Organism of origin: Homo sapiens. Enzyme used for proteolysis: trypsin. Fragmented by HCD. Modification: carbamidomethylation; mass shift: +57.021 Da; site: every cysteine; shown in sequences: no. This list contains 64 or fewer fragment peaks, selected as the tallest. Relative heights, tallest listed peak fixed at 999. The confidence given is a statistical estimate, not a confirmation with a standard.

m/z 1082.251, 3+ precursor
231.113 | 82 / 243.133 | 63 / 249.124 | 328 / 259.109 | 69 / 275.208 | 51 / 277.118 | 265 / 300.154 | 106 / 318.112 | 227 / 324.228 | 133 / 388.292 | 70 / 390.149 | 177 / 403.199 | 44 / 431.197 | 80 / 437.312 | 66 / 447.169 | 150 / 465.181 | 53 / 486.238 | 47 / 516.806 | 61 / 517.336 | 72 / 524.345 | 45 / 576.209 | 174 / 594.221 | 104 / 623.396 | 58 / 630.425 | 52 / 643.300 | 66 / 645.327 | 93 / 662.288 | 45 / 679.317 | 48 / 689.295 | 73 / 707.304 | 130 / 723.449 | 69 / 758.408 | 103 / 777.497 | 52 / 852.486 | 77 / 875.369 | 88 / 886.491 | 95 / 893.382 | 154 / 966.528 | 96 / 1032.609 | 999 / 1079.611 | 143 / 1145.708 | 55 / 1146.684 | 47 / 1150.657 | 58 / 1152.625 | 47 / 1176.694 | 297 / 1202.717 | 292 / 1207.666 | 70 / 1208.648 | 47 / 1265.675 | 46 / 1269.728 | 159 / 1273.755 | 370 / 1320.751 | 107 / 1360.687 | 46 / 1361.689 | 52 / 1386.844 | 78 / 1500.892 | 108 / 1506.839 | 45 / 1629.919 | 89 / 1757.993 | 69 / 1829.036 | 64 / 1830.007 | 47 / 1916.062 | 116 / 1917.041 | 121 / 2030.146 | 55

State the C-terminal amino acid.
K, lysine.

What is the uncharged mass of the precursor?
The expression (m/z − 1.00728) × 3 evaluates to 3243.731 Da.

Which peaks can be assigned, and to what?
internal EL 243.13 | a2+ 249.12 | b2-H2O+ 259.11 | y2+ 275.21 | b2+ 277.12 | internal GEL 300.15 | internal MGE 318.11 | internal PLL 324.23 | y3+ 388.29 | b3-H2O+ 390.15 | internal PSAF 403.20 | internal MGEL 431.20 | internal PLLL 437.31 | b4-H2O+ 447.17 | b4+ 465.18 | internal GELW 486.24 | y9++ 516.81 | y4+ 517.34 | internal PLLLS 524.35 | b5-H2O+ 576.21 | b5+ 594.22 | y5+ 630.43 | internal PSAFLE 645.33 | a6+ 679.32 | b6-H2O+ 689.30 | b6+ 707.30 | y6+ 777.50 | b7-H2O+ 875.37 | b7+ 893.38 | y9+ 1032.61 | y10+ 1145.71 | y22++ 1176.69 | y11+ 1202.72 | y23++ 1269.73 | y12+ 1273.76 | y13+ 1386.84 | y14+ 1500.89 | y15+ 1629.92 | y16+ 1757.99 | y17+ 1829.04 | y18+ 1916.06

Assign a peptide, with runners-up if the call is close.
EFMGELWPLLLSAQENIAGIPSAFLELKK, 99%

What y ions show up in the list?
y2, y3, y4, y5, y6, y9, y10, y11, y12, y13, y14, y15, y16, y17, y18, y22 and y23.

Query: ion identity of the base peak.
At m/z 1032.609 the ion is y9+, which denotes the last 9 residues (PSAFLELKK), charge 1+.